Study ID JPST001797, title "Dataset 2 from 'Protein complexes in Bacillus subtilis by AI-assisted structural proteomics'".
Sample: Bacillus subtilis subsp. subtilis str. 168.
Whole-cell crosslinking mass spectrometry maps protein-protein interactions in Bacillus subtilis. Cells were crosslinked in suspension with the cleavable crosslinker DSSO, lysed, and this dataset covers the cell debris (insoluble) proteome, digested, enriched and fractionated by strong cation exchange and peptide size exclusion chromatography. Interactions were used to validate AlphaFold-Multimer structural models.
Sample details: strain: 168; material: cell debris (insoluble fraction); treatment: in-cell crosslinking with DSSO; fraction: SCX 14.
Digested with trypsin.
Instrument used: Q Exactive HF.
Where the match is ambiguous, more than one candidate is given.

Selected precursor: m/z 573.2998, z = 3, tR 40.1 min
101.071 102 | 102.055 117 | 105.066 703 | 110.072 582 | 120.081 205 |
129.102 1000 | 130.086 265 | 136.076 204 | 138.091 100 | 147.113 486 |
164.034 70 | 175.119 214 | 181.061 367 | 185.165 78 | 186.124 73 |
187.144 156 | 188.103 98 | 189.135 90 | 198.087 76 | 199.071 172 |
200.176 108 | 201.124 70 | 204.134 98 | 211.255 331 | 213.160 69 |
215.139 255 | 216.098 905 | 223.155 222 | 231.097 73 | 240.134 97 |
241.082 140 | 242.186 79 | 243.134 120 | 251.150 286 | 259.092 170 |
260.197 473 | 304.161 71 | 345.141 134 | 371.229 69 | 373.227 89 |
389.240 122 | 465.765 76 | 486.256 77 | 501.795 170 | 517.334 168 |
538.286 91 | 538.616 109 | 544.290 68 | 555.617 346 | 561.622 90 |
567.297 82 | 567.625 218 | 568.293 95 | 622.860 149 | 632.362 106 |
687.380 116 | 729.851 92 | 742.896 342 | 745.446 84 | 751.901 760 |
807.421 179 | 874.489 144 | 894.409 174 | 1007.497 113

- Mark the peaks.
  147.11,y1
260.20,y2
389.24,y3
517.33,y4
632.36,y5
745.45,y6
373.23,y6++
874.49,y7
501.80,y8++
622.86,y10++
687.38,y11++
751.90,y12++
544.29,y13+++
216.10,b2
345.14,b3
729.85,b12++
129.10,y1-H2O
130.09,y1-NH3
242.19,y2-H2O
371.23,y3-H2O
742.90,y12-H2O++
807.42,y13-NH3++
198.09,b2-H2O
199.07,b2-NH3
188.10,a2
567.30,precursor-H2O+++
567.63,precursor-NH3+++
215.14,int(EL-CO)
231.10,int(EE-CO)
241.08,int(EE-H2O)
243.13,int(EL)
259.09,int(EE)
486.26,int(KELD)
101.07,imm Q
102.06,imm E

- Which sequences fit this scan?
  SQEELEKELDKELK [99%]